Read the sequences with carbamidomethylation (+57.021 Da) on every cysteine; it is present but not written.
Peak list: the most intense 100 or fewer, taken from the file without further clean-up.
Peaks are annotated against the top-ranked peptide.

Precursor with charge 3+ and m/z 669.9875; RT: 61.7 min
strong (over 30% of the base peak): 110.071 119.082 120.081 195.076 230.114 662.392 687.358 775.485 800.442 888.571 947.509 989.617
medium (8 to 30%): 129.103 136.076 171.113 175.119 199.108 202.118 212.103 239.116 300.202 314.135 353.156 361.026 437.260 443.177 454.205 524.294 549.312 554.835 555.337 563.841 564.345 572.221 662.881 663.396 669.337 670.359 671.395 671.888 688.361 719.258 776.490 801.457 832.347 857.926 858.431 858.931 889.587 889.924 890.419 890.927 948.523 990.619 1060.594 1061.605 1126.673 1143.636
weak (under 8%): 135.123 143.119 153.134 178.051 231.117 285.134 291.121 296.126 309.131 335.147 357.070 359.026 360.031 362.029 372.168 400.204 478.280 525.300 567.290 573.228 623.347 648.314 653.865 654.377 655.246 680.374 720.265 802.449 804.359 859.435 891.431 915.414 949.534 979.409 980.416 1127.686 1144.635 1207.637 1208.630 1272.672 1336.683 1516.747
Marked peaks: 110.071 = H immonium | 120.081 = F immonium | 135.123 = y1-H2O | 136.076 = Y immonium | 153.134 = y1 | 202.118 = a2 | 212.103 = b2-H2O | 230.114 = b2 | 231.117 = b2 13C | 296.126 = internal PTD-H2O | 300.202 = y2 | 314.135 = internal PTD | 372.168 = internal SHF | 437.260 = y3 | 443.177 = internal PTDE | 524.294 = y4 | 525.300 = y4 13C | 572.221 = internal PTDEE | 573.228 = internal PTDEE 13C | 687.358 = y5 | 688.361 = y5 13C | 719.258 = internal PTDEEM(ox) | 720.265 = internal PTDEEM(ox) 13C | 800.442 = y6 | 947.509 = y7 | 1060.594 = y8 | 1061.605 = y8 13C | 1143.636 = y9-CH4SO | 1144.635 = y9-CH4SO 13C | 1207.637 = y9 | 1208.630 = y9 13C | 1272.672 = y10-CH4SO | 1336.683 = y10 | 1516.747 = y12-CH4SO
Candidate peptides:
1. TQPTDEEM(ox)LFIYSHFK(+6) [0.99]
Mods: oxidation on M8 and a heavy SILAC label on K16; Chemical formula: C85[13C]6H132N20O29S; Calculated monoisotopic mass: 2006.9391 Da; Error: +0.8 ppm; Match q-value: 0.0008

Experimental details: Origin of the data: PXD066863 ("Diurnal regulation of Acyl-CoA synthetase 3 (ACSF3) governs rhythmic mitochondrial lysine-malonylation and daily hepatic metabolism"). Sampled organism(s): Mus musculus. Conditions of this sample: material: liver; genotype: Acsf3 knockdown (sh-Acsf3); time: 21 hour; extract: anti-malonyl-lysine antibody enrichment; spike-in: heavy SILAC liver reference mix. Protease: trypsin. Data were collected with HCD fragmentation on Orbitrap Exploris 480.